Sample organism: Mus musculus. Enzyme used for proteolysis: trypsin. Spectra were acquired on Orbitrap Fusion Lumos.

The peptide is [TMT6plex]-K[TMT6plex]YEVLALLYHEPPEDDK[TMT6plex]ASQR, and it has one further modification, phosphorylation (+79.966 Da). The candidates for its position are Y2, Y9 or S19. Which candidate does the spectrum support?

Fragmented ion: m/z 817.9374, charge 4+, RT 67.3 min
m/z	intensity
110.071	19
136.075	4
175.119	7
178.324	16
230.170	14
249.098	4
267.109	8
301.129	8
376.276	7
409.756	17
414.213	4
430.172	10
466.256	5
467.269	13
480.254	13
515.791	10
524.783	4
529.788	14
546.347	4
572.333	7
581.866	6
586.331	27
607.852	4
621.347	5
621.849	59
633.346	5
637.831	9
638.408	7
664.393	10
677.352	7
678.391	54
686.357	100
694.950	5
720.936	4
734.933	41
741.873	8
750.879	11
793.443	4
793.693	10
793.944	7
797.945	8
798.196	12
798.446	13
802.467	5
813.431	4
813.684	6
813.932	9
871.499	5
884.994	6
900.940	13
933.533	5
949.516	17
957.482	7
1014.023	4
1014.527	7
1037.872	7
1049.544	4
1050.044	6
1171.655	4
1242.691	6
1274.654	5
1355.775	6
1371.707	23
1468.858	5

Y2, not Y9, is consistent with b6++ at 621.849, b7++ at 678.391 and b8++ at 734.933. Localization to Y2 is in line with b6++ at 621.849, b7++ at 678.391 and y10++ at 686.357; localization to S19 is not. Answer: Y2 ([TMT6plex]-K[TMT6plex]Y[Phospho]EVLALLYHEPPEDDK[TMT6plex]ASQR).

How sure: 99%
Identified fragments:
m/z 175.12: y1
m/z 409.76: y5++
m/z 933.53: y6
m/z 467.27: y6++
m/z 524.78: y7++
m/z 1274.65: y9
m/z 637.83: y9++
m/z 1371.71: y10
m/z 686.36: y10++
m/z 750.88: y11++
m/z 900.94: y13++
m/z 957.48: y14++
m/z 1014.02: y15++
m/z 1049.54: y16++
m/z 480.25: b3++
m/z 529.79: b4++
m/z 1171.66: b5
m/z 586.33: b5++
m/z 1242.69: b6
m/z 621.85: b6++
m/z 1355.78: b7
m/z 678.39: b7++
m/z 1468.86: b8
m/z 734.93: b8++
m/z 884.99: b10++
m/z 949.52: b11++
m/z 633.35: b11+++
m/z 677.35: y10-H2O++
m/z 741.87: y11-H2O++
m/z 802.47: a2
m/z 793.44: precursor-H3PO4++++
m/z 813.43: precursor-H2O++++
m/z 813.68: precursor-NH3++++
m/z 249.10: internal HE-H2O
m/z 267.11: internal HE
m/z 301.13: internal YH
m/z 414.21: internal LYH
m/z 430.17: internal YHE
m/z 110.07: Imm-H
m/z 136.08: Imm-Y
m/z 230.17: whole tag
m/z 793.69: precursor-H3PO4++++ M+1
m/z 793.94: precursor-H3PO4++++ M+2
m/z 813.93: precursor-NH3++++ M+1
m/z 1014.53: y15++ M+1
m/z 1050.04: y16++ M+1